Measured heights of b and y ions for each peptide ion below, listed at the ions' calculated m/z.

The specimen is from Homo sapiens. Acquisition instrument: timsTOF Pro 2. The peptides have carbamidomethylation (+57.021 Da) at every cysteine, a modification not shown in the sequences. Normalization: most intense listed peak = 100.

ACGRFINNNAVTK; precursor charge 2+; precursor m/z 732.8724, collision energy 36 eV
347.229 | 72 = y3,
418.266 | 74 = y4,
445.198 | 73 = b4,
592.266 | 100 = b5,
646.352 | 93 = y6,
705.350 | 61 = b6,
760.395 | 72 = y7,
819.393 | 99 = b7,
1047.479 | 89 = b9,
1217.584 | 52 = b11

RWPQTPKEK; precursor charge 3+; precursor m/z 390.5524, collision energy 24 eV
251.155 | 26 = y4^2,
276.155 | 18 = y2,
343.188 | 73 = b2,
404.250 | 31 = y3,
440.240 | 28 = b3,
447.751 | 21 = b7^2,
501.303 | 100 = y4,
507.274 | 27 = y8^2,
512.272 | 36 = b8^2,
568.299 | 49 = b4,
602.351 | 34 = y5,
669.347 | 15 = b5,
827.462 | 4 = y7,
894.494 | 21 = b7

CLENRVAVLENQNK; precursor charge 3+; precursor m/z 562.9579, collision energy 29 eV
261.156 | 32 = y2,
274.122 | 21 = b2,
337.158 | 46 = b5^2,
386.692 | 37 = b6^2,
389.214 | 15 = y3,
403.165 | 28 = b3,
422.211 | 26 = b7^2,
422.730 | 41 = y7^2,
471.745 | 35 = b8^2,
503.257 | 33 = y4,
528.287 | 28 = b9^2,
585.833 | 45 = y10^2,
592.808 | 44 = b10^2,
632.300 | 25 = y5,
642.855 | 46 = y11^2,
673.309 | 23 = b5,
707.376 | 100 = y12^2,
713.859 | 38 = b12^2,
745.384 | 30 = y6,
763.918 | 20 = y13^2,
770.880 | 24 = b13^2,
772.377 | 31 = b6,
843.414 | 41 = b7,
844.452 | 35 = y7,
915.489 | 15 = y8,
942.483 | 19 = b8,
1055.567 | 40 = b9